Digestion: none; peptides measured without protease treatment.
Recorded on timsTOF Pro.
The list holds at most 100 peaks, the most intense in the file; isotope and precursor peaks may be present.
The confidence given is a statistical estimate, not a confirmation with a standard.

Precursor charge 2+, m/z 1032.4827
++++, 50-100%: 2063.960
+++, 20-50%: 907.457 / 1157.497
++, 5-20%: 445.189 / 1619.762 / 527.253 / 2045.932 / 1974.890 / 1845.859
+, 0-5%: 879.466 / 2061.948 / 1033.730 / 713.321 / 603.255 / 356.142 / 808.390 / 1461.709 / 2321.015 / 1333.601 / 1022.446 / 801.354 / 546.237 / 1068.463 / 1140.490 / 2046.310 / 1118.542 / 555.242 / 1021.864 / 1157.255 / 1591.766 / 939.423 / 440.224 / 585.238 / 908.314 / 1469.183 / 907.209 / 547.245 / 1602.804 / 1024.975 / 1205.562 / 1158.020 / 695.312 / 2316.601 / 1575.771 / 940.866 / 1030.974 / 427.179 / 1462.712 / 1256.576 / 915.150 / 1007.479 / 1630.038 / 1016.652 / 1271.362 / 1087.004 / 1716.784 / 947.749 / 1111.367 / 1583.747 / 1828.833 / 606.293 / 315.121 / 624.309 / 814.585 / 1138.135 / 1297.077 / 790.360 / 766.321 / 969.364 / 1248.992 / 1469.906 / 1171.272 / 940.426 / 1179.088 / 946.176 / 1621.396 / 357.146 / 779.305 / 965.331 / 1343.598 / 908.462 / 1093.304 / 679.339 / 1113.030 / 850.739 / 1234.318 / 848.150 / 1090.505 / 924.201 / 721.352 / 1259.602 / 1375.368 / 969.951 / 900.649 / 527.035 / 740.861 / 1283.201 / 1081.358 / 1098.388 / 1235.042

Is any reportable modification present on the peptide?
No modification to report.

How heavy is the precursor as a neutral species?
Neutral mass: 2062.951 Da; formula: (m/z − 1.00728) × 2.

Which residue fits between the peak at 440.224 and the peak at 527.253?
The spacing of 87.029 matches serine (S), whose residue mass is 87.032.

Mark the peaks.
  445.19 y4
  546.24 y5
  603.26 y6
  1157.50 y12
  1256.58 y13
  1343.60 y14
  440.22 b4
  527.25 b5
  624.31 b6
  721.35 b7
  808.39 b8
  907.46 b9
  1118.54 b12
  1461.71 b15
  1619.76 b17
  1845.86 b19
  1974.89 b20
  427.18 y4-H2O
  606.29 b6-H2O
  1828.83 b19-NH3
  879.47 a9
  1591.77 a17
  356.14 int(PEE)
  357.15 int(PEE) iso1
  547.25 y5 iso1
  908.46 b9 iso1
  1462.71 b15 iso1

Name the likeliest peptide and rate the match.
#1 DRPASPPSVPGGSQQGTPEEA (secure, 99%)

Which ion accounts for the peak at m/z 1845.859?
The m/z 1845.859 peak is b19, meaning the first 19 residues (DRPASPPSVPGGSQQGTPE), charge 1+.

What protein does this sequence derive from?
Neurosecretory protein VGF (Vgf, Q0VGU4), residues 92 to 112.

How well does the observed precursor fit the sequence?
The calculated m/z equals 1032.4851; accordingly, the error equals -2.3 ppm.

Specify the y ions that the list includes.
y4, y5, y6, y12, y13 and y14.